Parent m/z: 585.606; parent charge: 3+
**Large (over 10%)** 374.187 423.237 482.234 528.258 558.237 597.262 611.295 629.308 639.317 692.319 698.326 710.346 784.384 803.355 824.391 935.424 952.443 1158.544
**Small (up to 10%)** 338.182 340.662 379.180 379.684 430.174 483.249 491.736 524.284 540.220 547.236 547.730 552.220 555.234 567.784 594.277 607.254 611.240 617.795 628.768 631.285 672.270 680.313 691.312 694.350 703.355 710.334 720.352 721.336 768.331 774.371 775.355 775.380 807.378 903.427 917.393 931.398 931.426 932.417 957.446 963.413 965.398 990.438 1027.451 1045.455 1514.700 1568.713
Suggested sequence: KC(pam)APGTC(pam)QNLDGSYR
Match probability: 0.99
Other candidates: nothing close
Molecular formula: C71H115N23O25S2 | Matched intensity: 64% | Bonds covered: 9 of 14 | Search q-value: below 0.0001 | Protein: Fibrillin-1 (FBN1, P35555) | Location: 1983-1997 | Observed mass: 1753.796 Da | Order taken from the database: K1-A3, P4-G5, G12-S13, Y14-R15
Annotation: 597.262 y5, 824.391 y7, 482.234 y4, 710.346 y6, 629.308 b6, 611.295 b6-H2O, 935.424 y8-NH3, 952.443 y8, 803.355 b7, 528.258 b5, 558.237 int. PGTC(pam)Q, 374.187 b3, 1158.544 b10, 1045.455 b9, 1027.451 b9-H2O, 691.312 y12^2, 555.234 y9-NH3^2, 338.182 y2, 628.768 b11-NH3^2, 430.174 int. PGTC(pam), 775.355 a7, 931.426 b8

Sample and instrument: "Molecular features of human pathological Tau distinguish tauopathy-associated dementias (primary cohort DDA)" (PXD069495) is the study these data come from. Organism of origin: Homo sapiens. Recorded for this sample: material: cerebral cortex; clinical group: Alzheimer disease; extract: sarkosyl-insoluble fraction. Enzyme used for proteolysis: trypsin. Which instrument? timsTOF Pro.